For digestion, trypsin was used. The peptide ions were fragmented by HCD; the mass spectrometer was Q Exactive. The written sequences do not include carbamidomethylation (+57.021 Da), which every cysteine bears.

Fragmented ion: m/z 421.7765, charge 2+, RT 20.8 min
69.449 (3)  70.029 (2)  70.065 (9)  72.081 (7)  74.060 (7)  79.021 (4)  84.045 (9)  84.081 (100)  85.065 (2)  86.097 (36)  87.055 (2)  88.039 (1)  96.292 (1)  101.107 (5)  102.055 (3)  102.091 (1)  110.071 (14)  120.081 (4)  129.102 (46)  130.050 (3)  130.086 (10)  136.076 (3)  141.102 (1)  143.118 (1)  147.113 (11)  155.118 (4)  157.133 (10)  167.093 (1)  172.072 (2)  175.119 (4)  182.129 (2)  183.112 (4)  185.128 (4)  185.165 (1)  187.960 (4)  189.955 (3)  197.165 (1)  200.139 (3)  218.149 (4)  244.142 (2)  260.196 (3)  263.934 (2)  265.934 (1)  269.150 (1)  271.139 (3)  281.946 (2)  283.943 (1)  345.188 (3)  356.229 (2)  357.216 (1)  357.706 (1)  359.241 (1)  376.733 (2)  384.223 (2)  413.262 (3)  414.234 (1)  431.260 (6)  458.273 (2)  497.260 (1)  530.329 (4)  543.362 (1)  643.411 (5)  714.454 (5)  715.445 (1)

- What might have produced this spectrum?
  KALVGNLK 99%

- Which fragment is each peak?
  - V immonium, 72.081
- K-NH3 immonium, 84.081
- L/I immonium, 86.097
- N immonium, 87.055
- a1, 101.107
- y1-H2O, 129.102
- y1-NH3, 130.086
- y1, 147.113
- b2-H2O, 182.129
- b2-NH3, 183.112
- b2, 200.139
- y2, 260.196
- VGN internal, 271.139
- y3-H2O, 356.229
- y3-NH3, 357.216
- LVGN internal, 384.223
- prec-NH3^2, 413.262
- y4-NH3, 414.234
- y4, 431.260
- y5, 530.329
- y6, 643.411
- y7, 714.454

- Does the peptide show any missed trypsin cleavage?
  Yes, 1; the enzyme did not cut after K1.

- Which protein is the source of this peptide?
  Uncharacterized protein YggN (yggN, P0ADT1), residues 232 to 239.

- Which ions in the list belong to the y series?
  y1, y2, y4, y5, y6 and y7.

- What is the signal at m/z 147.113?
  m/z 147.113 is due to y1, that is, the last residue (K), charge 1+.